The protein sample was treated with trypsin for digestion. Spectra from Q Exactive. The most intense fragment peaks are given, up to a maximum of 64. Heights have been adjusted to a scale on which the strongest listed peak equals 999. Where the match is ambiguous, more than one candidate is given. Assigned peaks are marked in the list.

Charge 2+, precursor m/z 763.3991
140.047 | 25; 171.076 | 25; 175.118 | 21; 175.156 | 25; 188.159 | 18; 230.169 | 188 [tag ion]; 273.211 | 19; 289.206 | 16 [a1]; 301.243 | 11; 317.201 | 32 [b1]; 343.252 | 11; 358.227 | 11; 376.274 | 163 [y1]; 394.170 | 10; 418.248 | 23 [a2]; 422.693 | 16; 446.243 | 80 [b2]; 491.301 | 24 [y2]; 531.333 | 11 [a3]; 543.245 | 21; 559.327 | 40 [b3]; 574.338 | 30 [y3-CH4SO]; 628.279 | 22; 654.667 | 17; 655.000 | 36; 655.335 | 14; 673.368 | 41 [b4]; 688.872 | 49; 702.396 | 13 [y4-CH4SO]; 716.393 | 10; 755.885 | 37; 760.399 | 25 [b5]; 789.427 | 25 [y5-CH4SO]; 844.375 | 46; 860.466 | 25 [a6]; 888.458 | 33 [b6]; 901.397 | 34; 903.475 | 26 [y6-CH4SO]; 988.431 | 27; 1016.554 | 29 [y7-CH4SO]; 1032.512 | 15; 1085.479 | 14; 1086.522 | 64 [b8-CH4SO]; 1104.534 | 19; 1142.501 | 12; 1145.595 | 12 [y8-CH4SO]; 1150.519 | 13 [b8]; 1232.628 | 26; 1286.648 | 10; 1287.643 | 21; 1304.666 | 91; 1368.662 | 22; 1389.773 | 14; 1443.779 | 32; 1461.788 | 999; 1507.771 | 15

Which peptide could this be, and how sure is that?
[TMT6plex]-SELNSQM[Oxidation]DK[TMT6plex] (confident)

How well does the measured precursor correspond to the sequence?
Referenced to the computed m/z of 763.4003, the error is -1.5 ppm.

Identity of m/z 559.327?
That peak, m/z 559.327, is b3: the first 3 residues (SEL), charge 1+.

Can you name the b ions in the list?
b1, b2, b3, b4, b5, b6 and b8.

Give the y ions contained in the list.
y1 and y2.